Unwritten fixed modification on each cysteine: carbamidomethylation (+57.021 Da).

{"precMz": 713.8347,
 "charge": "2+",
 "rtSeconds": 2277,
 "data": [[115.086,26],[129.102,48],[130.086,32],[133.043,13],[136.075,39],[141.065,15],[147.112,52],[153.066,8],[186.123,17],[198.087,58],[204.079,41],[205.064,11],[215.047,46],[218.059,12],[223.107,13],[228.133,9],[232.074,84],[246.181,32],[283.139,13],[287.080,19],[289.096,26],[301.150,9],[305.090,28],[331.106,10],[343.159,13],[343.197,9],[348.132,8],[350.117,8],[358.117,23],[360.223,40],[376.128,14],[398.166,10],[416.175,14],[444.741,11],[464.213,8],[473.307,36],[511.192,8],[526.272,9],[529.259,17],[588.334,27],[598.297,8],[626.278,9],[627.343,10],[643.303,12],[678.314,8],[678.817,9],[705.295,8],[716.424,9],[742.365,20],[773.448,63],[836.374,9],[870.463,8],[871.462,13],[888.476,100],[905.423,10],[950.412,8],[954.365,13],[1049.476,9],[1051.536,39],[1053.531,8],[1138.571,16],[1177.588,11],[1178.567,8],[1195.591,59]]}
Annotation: 129.102 is y1-H2O, 130.086 is y1-NH3, 133.043 is immonium C(cam), 136.075 is immonium Y, 147.112 is y1, 186.123 is internal GK, 204.079 is a2, 218.059 is internal CG, 228.133 is internal IN, 232.074 is b2, 246.181 is y2, 287.080 is internal CGS-H2O, 289.096 is b3, 301.150 is internal N(deam)GK, 305.090 is internal CGS, 343.159 is internal DIN, 343.197 is y3-NH3, 348.132 is a4, 358.117 is b4-H2O, 360.223 is y3, 376.128 is b4, 416.175 is internal N(deam)GKD, 444.741 is y8++, 464.213 is internal YN(deam)GK, 473.307 is y4, 526.272 is y9++, 588.334 is y5, 598.297 is y11++, 678.314 is y12++, 678.817 is y12++ M+1, 716.424 is y6, 773.448 is y7, 870.463 is y8-H2O, 888.476 is y8, 954.365 is b9, 1051.536 is y9, 1138.571 is y10, 1177.588 is y11-H2O, 1178.567 is y11-NH3, 1195.591 is y11
Top hit: ACGSYN(deam)GKDINVK
Confidence in the match: 99%
Chemical formula: C59H95N17O22S
Calculated monoisotopic mass: 1425.6558 Da
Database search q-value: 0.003
Protein: Large ribosomal subunit protein bL32 (rpmF, O34687)
Location: 45-57
Protein's organism: Bacillus subtilis
Observed mass: 1425.655 Da
Order not fixed by the main ion series: none

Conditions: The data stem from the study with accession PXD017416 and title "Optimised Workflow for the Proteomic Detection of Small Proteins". Taxon: Bacillus subtilis subsp. subtilis str. 168. Digestion protease: trypsin. Note that fragmentation was by HCD.